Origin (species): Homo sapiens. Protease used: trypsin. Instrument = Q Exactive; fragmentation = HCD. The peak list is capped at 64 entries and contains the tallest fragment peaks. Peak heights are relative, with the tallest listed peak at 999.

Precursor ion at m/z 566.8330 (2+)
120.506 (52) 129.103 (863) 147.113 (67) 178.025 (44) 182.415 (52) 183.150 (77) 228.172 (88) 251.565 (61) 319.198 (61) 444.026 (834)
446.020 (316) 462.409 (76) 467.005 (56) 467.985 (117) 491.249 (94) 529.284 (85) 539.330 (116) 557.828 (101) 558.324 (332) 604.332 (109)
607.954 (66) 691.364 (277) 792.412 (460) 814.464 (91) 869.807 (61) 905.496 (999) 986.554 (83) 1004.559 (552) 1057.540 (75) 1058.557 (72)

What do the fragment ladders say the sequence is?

The precursor at m/z 566.8330 with charge 2+ has a neutral mass of 1131.651 Da.

Series: y; read from: C-terminus; start: water plus a proton (19.018):
y1 147.113: +128.095 = K
y3 319.198: +172.085 = tentatively A + T, order unknown
y5 491.249: +172.051 = tentatively D + G, order unknown
y6 604.332: +113.083 = L/I
y7 691.364: +87.032 = S
y8 792.412: +101.048 = T
y9 905.496: +113.084 = L/I
y10 1004.559: +99.063 = V
Final y -> MH+: 128.10 = K

The b-ion series, read from the N-terminus, with a start of 1.007 (one proton):
b2 228.172: +227.165 = tentatively K + V, order unknown
b 814.464: +586.292 = an unresolved gap
b 986.554: +172.090 = tentatively A + T, order unknown
Final b -> MH+ less water: 128.09 = K

Together the steps give KVLTSL[172.051][172.090]K, with each open stretch written as its mass. L is written for L/I.

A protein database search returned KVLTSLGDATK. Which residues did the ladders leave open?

- GD: calculated 172.048, observed 172.051
- AT: calculated 172.085, observed 172.090
Calculated mass 1131.650 Da; observed 1131.651 Da.

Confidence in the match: 0.99
Peaks accounted for: 129.10 [y1-H2O] | 147.11 [y1] | 228.17 [b2] | 319.20 [y3] | 491.25 [y5] | 557.83 [precursor-H2O 2+] | 558.32 [precursor-NH3 2+] | 604.33 [y6] | 691.36 [y7] | 792.41 [y8] | 814.46 [b8] | 905.50 [y9] | 986.55 [b10] | 1004.56 [y10]